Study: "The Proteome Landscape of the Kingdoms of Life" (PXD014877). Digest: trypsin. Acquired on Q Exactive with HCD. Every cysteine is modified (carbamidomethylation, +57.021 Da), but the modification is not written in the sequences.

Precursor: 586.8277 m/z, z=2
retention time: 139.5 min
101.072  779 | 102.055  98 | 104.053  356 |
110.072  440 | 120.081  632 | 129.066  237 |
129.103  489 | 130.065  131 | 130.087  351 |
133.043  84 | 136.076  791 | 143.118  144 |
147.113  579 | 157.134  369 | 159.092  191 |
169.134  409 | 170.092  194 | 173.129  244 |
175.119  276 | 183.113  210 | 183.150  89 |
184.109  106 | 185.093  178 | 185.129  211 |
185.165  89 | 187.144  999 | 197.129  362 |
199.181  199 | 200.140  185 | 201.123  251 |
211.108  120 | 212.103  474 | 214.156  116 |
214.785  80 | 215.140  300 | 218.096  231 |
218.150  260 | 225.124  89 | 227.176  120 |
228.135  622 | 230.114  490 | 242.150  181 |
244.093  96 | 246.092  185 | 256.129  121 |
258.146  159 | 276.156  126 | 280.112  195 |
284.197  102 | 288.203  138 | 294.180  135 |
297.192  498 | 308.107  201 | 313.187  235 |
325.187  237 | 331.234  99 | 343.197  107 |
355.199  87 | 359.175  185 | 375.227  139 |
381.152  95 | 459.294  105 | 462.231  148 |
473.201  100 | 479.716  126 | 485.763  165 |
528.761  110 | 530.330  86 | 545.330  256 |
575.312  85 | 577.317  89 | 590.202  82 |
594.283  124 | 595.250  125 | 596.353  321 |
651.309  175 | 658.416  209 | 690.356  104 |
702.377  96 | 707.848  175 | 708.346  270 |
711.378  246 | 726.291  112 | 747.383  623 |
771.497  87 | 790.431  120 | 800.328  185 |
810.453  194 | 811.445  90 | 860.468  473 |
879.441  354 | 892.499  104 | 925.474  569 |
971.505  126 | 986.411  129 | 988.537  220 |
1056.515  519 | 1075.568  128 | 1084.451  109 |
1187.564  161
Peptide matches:
#1 ALQLGCLELR (confidence 0.45)
#2 ALQLGCLEIR (confidence 0.45)
I/L variants: identical fragment masses.
Fragment assignments (first sequence):
ion	m/z
Imm-Q	101.072
Imm-E	102.055
Imm-C(cam)	133.043
a(2)	157.134
y(1)	175.119
b(2)	185.129
y(2)	288.203
b(3)	313.187
y(8)-H2O(2+)	485.763
y(4)	530.330
y(5)	690.356
y(6)	747.383
y(7)	860.468
y(8)-NH3	971.505